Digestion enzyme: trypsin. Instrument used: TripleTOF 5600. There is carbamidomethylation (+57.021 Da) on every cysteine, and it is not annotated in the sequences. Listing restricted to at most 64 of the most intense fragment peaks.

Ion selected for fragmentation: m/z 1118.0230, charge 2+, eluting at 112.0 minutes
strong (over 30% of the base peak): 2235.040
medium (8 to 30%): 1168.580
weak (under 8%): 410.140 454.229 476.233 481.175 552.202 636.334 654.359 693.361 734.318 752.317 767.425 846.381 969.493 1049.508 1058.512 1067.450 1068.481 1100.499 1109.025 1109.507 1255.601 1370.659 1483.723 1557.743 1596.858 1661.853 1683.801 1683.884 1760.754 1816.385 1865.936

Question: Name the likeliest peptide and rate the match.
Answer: S(+79.97)IEAASLLDSPPKPADSPSTAT, 98%

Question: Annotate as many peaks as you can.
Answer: 2235.040 -> prec; 1168.580 -> y12; 1109.025 -> prec-H2O(2+); 767.425 -> b8-H3PO4; 1370.659 -> y14; 1483.723 -> y15; 1255.601 -> y13; 476.233 -> y5; 969.493 -> b10-H3PO4; 1058.512 -> b21(2+); 846.381 -> y9; 1067.450 -> b10; 552.202 -> b5; 1109.507 -> prec-NH3(2+); 481.175 -> b4; 454.229 -> b5-H3PO4; 1557.743 -> b15; 410.140 -> b3; 1049.508 -> b21-H2O(2+); 752.317 -> b7; 1661.853 -> b17-H3PO4; 734.318 -> b7-H2O

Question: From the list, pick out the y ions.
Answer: y5, y9, y12, y13, y14 and y15.

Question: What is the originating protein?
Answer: At1g67910 (At1g67910, Q9C9V7), residues 70 to 91 (other genes whose proteins hold it: 1).